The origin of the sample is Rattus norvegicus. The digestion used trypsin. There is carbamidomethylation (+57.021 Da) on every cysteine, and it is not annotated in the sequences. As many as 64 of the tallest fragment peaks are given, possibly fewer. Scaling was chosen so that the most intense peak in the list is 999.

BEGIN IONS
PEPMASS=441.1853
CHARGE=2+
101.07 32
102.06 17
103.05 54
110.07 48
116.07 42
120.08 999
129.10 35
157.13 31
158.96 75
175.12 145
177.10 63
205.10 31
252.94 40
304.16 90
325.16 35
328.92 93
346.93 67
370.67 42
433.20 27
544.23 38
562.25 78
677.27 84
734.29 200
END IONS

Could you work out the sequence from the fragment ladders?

A neutral mass of 880.356 Da follows from the precursor at m/z 441.1853 with charge 2+.

Stepping through the y ions from the C-terminus, beginning from water plus a proton (19.018):
y1 175.12: +156.10 = R
y2 304.16: +129.04 = E
y3 433.20: +129.04 = E
y4 562.25: +129.05 = E
y5 677.27: +115.02 = D
y6 734.29: +57.02 = G
MH+ exceeds the last y ion by 147.07, corresponding to F

The spectrum matches FGDEEER, whose calculated mass is 880.356 Da.

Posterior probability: 99%
Identified fragments: 102.06 is imm E, 120.08 is imm F, 175.12 is y1+, 177.10 is a2+, 205.10 is b2+, 304.16 is y2+, 433.20 is y3+, 544.23 is y4-H2O+, 562.25 is y4+, 677.27 is y5+, 734.29 is y6+